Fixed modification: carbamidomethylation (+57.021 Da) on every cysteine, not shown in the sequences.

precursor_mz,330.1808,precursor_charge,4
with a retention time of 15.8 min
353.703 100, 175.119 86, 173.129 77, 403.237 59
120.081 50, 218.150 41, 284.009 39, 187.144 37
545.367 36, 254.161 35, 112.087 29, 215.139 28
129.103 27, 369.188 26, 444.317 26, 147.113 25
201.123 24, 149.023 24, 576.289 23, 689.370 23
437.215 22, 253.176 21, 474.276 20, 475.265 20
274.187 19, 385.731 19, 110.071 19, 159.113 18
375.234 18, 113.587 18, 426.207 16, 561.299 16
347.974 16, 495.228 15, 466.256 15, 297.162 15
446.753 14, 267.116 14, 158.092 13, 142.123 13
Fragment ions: 175.12 y1 +R; 437.22 y3 +FD; 297.16 y4++ +R; 353.70 y5++ +I; 403.24 y6++ +V; 446.75 y7++ +S; 475.27 y8++ +G; 254.16 b2 +RP; 369.19 b3 +D; 426.21 b4 +G; 158.09 y1-NH3; 576.29 y4-NH3; 689.37 y5-NH3; 466.26 y8-H2O++; 495.23 b5-H2O; 112.09 immonium R-NH3; 120.08 immonium F
Proposed peptides:
- RPDGSVIRFDR	99%
PTMs: none | Molecular formula: C56H92N20O17 | Mass error: -0.6 ppm | Intensity explained: 49% | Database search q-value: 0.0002 | Protein match: Large ribosomal subunit protein uL14 (rplN, Q9KNZ4) | Neutral mass: 1316.694 Da | Order taken from the database: R1-P2, F9-D10

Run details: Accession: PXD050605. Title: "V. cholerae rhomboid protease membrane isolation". Taxonomy: Vibrio cholerae O1 biovar El Tor str. N16961. Sample conditions: strain: N16961; material: membrane fraction; fraction: gel band 10. Protease for the digest: trypsin. Instrument | Orbitrap Fusion Lumos.